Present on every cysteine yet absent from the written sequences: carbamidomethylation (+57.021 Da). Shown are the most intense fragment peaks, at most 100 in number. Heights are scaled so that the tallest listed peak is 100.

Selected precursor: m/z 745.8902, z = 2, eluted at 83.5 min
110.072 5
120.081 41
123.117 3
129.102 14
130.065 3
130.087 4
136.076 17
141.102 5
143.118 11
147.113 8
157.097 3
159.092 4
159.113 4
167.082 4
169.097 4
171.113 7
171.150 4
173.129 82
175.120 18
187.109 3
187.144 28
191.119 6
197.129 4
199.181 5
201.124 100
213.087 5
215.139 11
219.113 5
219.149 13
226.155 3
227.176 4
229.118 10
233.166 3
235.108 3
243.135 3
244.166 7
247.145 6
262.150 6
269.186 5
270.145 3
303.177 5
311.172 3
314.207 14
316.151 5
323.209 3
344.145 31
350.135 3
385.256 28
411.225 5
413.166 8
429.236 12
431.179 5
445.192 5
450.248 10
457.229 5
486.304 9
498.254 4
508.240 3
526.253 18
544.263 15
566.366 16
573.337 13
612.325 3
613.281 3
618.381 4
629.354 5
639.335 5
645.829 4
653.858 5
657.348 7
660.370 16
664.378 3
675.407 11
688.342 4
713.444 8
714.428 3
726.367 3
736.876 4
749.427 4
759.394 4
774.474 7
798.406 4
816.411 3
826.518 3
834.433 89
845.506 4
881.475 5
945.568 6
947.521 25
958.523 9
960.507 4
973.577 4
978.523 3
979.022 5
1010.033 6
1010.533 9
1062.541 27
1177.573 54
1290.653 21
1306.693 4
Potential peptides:
  SLLDDLSSSSTPLR (confidence 99%)
Modifications: none
Chemical formula: C62H107N17O25
Error: +2.3 ppm
Intensity explained: 59%
Bonds covered: 10 of 13
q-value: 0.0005
Neutral mass: 1489.766 Da
Order not shown by the fragments: S1-L2, P12-L13
Fragment annotation: 173.129 -> a2; 175.120 -> y1; 199.181 -> int LL-CO; 201.124 -> b2; 227.176 -> int LL; 229.118 -> int LD; 314.207 -> b3; 316.151 -> int DLS; 344.145 -> int LDD; 385.256 -> y3; 411.225 -> b4-H2O; 429.236 -> b4; 431.179 -> int DDLS; 457.229 -> int LLDD; 486.304 -> y4; 526.253 -> b5-H2O; 544.263 -> b5; 573.337 -> y5; 629.354 -> a6; 639.335 -> b6-H2O; 645.829 -> y12(2+); 657.348 -> b6; 660.370 -> y6; 726.367 -> b7-H2O; 834.433 -> y8; 947.521 -> y9; 1062.541 -> y10; 1177.573 -> y11; 1290.653 -> y12

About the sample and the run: The study covers Caenorhabditis briggsae and Pristionchus pacificus. Gravid adult lysate immunoprecipitation; short SDS-PAGE run, in-gel trypsin digestion, StageTip desalting; nano-LC C18 94 min gradient on Q Exactive Plus, top 10 data-dependent acquisition, label-free quantification with MaxQuant. Sample details: material: whole animals (gravid adults); genotype: wild type; treatment: IgG control (rabbit IgG); time: adult; extract: immunoprecipitation. The digest was prepared with trypsin. Mass spectrometer: Q Exactive Plus. Fragmentation method: HCD.